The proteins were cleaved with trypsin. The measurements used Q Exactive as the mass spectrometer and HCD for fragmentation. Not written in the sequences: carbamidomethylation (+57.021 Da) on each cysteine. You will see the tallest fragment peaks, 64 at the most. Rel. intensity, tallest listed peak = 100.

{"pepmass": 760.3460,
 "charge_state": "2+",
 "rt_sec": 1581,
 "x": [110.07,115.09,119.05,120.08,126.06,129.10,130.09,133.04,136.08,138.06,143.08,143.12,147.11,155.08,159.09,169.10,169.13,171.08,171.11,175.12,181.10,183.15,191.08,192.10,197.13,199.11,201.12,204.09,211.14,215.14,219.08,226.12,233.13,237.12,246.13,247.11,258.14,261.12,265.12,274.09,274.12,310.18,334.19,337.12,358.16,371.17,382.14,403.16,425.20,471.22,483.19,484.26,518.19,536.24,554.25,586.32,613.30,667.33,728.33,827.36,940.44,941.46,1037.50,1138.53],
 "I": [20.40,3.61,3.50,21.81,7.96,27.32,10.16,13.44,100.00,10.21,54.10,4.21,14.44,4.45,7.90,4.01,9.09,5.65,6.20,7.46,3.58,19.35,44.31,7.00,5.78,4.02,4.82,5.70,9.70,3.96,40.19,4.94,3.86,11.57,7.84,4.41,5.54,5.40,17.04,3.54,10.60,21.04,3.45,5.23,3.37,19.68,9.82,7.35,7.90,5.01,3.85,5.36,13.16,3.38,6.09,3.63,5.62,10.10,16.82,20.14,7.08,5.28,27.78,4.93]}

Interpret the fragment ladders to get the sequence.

The neutral mass is 1518.677 Da for the 2+ precursor at m/z 760.3460.

Stepping through the y ions from the C-terminus, beginning from water plus a proton (19.018):
y1 147.11: +128.09 = K
y2 310.18: +163.07 = Y
y3 425.20: +115.02 = D
y4 554.25: +129.05 = E
y5 667.33: +113.08 = L/I
y6 827.36: +160.03 = C(+57.02)
y7 940.44: +113.08 = L/I
y8 1037.50: +97.06 = P
y9 1138.53: +101.03 = T
Subtract the last y ion from the whole peptide (MH+): 381.15 = an unread stretch

b ladder, read from the N-terminal end, beginning with a proton (1.007):
b2 219.08: +218.07 = possibly A + M(+15.99), or M + S (order not shown)
b3 382.14: +163.06 = Y
b4 483.19: +101.05 = T

What the steps support is <218.07>YTPLCLEDYK; they leave the rest open. L = Leu or Ile.

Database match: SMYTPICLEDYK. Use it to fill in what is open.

- SM: calculated 218.073, observed 218.07
The peptide's calculated mass is 1518.673 Da.

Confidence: 0.99
Peak identities: 129.10 is y1-H2O, 130.09 is y1-NH3, 133.04 is Imm-C(cam), 136.08 is Imm-Y, 147.11 is y1, 171.11 is TP-CO internal, 181.10 is TP-H2O internal, 183.15 is PI-CO internal, 191.08 is a2, 199.11 is TP internal, 211.14 is PI internal, 219.08 is b2, 237.12 is YT-CO internal, 246.13 is IC-CO internal, 247.11 is YT-H2O internal, 265.12 is YT internal, 274.12 is IC internal, 310.18 is y2, 358.16 is LED internal, 371.17 is PIC internal, 382.14 is b3, 403.16 is CLE internal, 425.20 is y3, 483.19 is b4, 484.26 is PICL internal, 518.19 is CLED internal, 536.24 is y4-H2O, 554.25 is y4, 613.30 is PICLE internal, 667.33 is y5, 728.33 is PICLED internal, 827.36 is y6, 940.44 is y7, 1037.50 is y8, 1138.53 is y9